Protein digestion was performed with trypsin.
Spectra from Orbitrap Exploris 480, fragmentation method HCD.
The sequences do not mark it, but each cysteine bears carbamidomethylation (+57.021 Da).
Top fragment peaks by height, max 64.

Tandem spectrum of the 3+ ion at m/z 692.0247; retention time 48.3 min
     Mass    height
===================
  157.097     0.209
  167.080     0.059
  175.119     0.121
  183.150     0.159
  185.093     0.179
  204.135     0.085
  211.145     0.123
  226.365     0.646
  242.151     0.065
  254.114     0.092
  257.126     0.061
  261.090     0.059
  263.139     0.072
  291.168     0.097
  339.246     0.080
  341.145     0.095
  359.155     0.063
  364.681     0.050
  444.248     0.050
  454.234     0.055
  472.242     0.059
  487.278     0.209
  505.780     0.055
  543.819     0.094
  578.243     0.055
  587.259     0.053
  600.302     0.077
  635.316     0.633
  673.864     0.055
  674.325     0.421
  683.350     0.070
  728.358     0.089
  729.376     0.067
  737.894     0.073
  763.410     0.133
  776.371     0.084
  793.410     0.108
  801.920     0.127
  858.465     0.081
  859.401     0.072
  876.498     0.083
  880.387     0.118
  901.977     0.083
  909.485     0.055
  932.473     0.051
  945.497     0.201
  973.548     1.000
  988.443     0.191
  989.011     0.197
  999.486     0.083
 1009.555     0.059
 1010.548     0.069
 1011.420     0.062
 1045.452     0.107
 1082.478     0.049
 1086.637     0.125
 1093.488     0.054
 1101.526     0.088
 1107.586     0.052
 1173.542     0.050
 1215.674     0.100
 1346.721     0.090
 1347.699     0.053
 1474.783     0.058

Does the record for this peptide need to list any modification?
None to report.

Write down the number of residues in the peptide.
Peptide length = 18 residues.

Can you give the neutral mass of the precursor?
The m/z less the proton mass (1.00728), all multiplied by 3, is 2073.052 Da.

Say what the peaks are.
y1 +R at 175.12; y5 at 635.32; y6 +K at 763.41; y7 +L at 876.50; y8 +P at 973.55; y8++ at 487.28; y9 +I at 1086.64; y9++ at 543.82; y10 +E at 1215.67; y11 +M at 1346.72; y11++ at 673.86; y12 +Q at 1474.78; y12++ at 737.89; y13++ +Q at 801.92; y14++ +I at 858.47; y15++ +S at 901.98; y16++ +S at 945.50; y17++ +S at 989.01; b2 +PS at 185.09; b4 +SS at 359.16; b5 +I at 472.24; b6 +Q at 600.30; b7 +Q at 728.36; b8 +M at 859.40; b9 +E at 988.44; b10 +I at 1101.53; y12-NH3++ at 729.38; y13-NH3++ at 793.41; b2-H2O at 167.08; b3-H2O at 254.11; b4-H2O at 341.15; b5-H2O at 454.23; a2 at 157.10; a5 at 444.25; int IP-CO at 183.15; int IP at 211.15; int IQ at 242.15; int QQ at 257.13; int ME at 261.09

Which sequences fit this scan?
1. PSSSIQQMEIPLKPAYER, probability 99%

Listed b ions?
b2, b4, b5, b6, b7, b8, b9 and b10.

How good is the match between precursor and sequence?
The calculated value is m/z 692.0261, and the resulting error is -2.0 ppm.